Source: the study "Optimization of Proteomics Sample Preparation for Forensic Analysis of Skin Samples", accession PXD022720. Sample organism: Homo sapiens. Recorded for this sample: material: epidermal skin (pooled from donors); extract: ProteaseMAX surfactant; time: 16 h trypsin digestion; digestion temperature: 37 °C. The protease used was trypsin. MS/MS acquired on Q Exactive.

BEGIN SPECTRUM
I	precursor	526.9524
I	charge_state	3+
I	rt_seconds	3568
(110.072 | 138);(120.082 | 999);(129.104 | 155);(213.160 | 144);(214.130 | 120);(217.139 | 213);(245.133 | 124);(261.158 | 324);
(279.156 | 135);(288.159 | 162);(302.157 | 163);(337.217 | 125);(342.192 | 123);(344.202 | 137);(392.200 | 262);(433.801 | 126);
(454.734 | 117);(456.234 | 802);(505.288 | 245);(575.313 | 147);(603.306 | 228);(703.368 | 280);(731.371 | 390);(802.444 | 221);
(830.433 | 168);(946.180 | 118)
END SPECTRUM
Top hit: RGQNFQVLMIMNK
Assignment confidence: very high
Mods: none
Monoisotopic mass: 1577.8170 Da
Explained intensity: 85%
Bond coverage: 9 of 12
Protein match: Protein-glutamine gamma-glutamyltransferase E (TGM3, Q08188)
Marked peaks: 120.082 (immonium F) | 456.234 (b4) | 731.371 (b6) | 261.158 (y2) | 703.368 (y12-NH3 2+) | 392.200 (y3) | 505.288 (y4) | 603.306 (b5) | 802.444 (a7) | 217.139 (internal-LM-CO) | 830.433 (b7) | 302.157 (b5 2+) | 129.104 (y1-H2O) | 575.313 (a5) | 213.160 (internal-VL) | 344.202 (internal-VLM) | 245.133 (internal-LM) | 342.192 (b3) | 214.130 (b2)